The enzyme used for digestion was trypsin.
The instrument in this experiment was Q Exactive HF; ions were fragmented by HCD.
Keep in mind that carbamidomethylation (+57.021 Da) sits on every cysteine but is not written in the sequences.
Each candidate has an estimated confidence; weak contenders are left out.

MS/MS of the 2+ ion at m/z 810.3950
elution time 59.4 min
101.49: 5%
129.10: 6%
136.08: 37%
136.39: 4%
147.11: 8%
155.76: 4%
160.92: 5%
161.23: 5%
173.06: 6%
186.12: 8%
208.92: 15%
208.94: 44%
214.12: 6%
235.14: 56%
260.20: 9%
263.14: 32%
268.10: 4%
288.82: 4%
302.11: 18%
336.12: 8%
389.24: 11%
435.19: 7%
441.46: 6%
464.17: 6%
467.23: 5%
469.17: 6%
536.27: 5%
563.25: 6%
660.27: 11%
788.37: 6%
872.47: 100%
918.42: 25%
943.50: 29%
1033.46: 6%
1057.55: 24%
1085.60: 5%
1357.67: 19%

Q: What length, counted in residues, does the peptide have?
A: Peptide length = 15 residues.

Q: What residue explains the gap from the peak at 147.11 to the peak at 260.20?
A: The two peaks differ by 113.09; this matches leucine or isoleucine (L/I), residue mass 113.08.

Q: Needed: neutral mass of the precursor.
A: The calculation (m/z − 1.00728) × 2 returns 1618.775 Da.

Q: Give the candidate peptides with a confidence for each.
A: VYGDQNAPTDAVELK
Estimated confidence: 99%

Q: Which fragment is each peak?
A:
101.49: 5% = none
129.10: 6% = y1-H2O
136.08: 37% = Imm-Y
136.39: 4% = none
147.11: 8% = y1
155.76: 4% = none
160.92: 5% = none
161.23: 5% = none
173.06: 6% = internal-GD
186.12: 8% = none
208.92: 15% = none
208.94: 44% = none
214.12: 6% = none
235.14: 56% = a2
260.20: 9% = y2
263.14: 32% = b2
268.10: 4% = none
288.82: 4% = none
302.11: 18% = none
336.12: 8% = internal-YGD
389.24: 11% = y3
435.19: 7% = b4
441.46: 6% = none
464.17: 6% = none
467.23: 5% = none
469.17: 6% = none
536.27: 5% = none
563.25: 6% = b5
660.27: 11% = b6-NH3
788.37: 6% = none
872.47: 100% = y8
918.42: 25% = none
943.50: 29% = y9
1033.46: 6% = none
1057.55: 24% = y10
1085.60: 5% = none
1357.67: 19% = y13

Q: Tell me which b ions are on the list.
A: b2, b4 and b5.

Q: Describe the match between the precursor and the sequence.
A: Expected m/z 810.3992; deviation -5.2 ppm.

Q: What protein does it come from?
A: Firmicu-CTERM sorting domain-containing protein (BSQ49_04440, A0A3Q8CCU9, Liquorilactobacillus hordei), residues 343 to 357.